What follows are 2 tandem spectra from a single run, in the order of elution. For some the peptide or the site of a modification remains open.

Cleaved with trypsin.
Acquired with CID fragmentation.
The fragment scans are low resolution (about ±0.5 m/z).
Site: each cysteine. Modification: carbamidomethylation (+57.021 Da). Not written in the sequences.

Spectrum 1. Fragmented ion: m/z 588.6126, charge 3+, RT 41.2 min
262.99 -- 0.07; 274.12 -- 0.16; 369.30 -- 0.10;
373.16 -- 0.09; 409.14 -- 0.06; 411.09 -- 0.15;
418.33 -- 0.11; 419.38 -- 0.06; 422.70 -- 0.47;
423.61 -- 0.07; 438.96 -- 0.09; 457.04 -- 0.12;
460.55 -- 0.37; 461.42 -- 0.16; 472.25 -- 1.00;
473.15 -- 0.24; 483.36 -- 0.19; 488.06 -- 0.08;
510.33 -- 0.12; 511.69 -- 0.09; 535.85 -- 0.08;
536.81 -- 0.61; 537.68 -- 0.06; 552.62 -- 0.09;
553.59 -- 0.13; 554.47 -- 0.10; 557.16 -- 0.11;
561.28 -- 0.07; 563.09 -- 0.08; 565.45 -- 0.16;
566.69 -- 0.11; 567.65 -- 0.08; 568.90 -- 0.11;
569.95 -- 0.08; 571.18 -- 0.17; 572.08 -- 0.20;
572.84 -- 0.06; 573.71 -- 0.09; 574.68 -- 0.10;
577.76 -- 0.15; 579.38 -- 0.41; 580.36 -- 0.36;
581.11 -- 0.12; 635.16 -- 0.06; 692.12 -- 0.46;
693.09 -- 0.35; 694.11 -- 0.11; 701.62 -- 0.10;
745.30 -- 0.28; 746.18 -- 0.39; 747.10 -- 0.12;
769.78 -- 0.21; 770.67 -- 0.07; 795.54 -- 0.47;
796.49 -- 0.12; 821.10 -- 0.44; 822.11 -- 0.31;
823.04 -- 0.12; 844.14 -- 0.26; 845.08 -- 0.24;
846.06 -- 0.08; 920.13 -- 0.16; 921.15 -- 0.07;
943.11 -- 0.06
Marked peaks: [(274.12, "y2 +VR"), (488.06, "y4 +DV"), (635.16, "y5 +M[+15.9949]"), (692.12, "y6 +G"), (821.10, "y7 +E"), (411.09, "y7++"), (920.13, "y8 +V"), (460.55, "y8++"), (510.33, "y9++ +V"), (844.14, "b7"), (422.70, "b7++"), (943.11, "b8 +V"), (472.25, "b8++"), (536.81, "b9++ +E"), (746.18, "b13++"), (795.54, "b14++ +V"), (373.16, "y3 or b6++"), (921.15, "y8 M+1")]
Proposed peptides:
#1 H[+15.9949]CVFGQVVEGM[+15.9949]DVVR, probability 70%

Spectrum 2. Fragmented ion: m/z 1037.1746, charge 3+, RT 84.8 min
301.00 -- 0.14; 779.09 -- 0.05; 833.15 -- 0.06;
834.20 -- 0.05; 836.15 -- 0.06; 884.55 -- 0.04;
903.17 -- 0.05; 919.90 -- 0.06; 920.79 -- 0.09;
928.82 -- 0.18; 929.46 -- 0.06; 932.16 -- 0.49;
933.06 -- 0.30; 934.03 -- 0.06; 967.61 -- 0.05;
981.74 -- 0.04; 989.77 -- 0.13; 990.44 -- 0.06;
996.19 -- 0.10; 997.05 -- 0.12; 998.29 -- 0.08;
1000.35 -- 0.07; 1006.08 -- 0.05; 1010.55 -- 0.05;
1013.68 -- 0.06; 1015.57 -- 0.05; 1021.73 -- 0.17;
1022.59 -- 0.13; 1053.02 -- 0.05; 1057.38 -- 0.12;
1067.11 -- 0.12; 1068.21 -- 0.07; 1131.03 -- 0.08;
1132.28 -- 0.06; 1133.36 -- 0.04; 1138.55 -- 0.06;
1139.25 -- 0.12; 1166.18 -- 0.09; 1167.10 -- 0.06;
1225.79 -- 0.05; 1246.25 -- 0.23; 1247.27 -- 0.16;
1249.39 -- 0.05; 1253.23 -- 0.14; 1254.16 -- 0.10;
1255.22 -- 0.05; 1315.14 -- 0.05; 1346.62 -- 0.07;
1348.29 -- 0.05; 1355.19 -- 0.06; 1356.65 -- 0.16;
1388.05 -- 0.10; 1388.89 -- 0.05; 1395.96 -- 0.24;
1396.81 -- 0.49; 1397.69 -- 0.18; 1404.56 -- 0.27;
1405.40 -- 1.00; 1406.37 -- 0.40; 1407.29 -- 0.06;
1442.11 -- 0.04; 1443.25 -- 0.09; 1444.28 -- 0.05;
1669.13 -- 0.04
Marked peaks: [(301.00, "y3 +PGK"), (833.15, "y8"), (996.19, "y9 +Y"), (1067.11, "y10 +A"), (1253.23, "y11 +W"), (932.16, "y17++"), (989.77, "y18++ +D"), (1246.25, "b12"), (836.15, "b16++"), (928.82, "b18++ +NA"), (1021.73, "b19++ +W"), (1057.38, "b20++ +A"), (1139.25, "b21++ +Y"), (1355.19, "b25++"), (1405.40, "b26++ +V"), (1395.96, "b26-H2O++"), (1068.21, "y10 M+1"), (1247.27, "b12 M+1"), (1254.16, "y11 M+1")]
Proposed peptides:
#1 GPLENLADHLADPVNN[+0.9840]NAWAYATNFVPGK, probability 20%
#2 GPLENLADHLADPVNNN[+0.9840]AWAYATNFVPGK, probability 15%
#3 GPLEN[+0.9840]LADHLADPVNNNAWAYATNFVPGK, probability 15%
#4 GPLENLADHLADPVN[+0.9840]NNAWAYATNFVPGK, probability 10%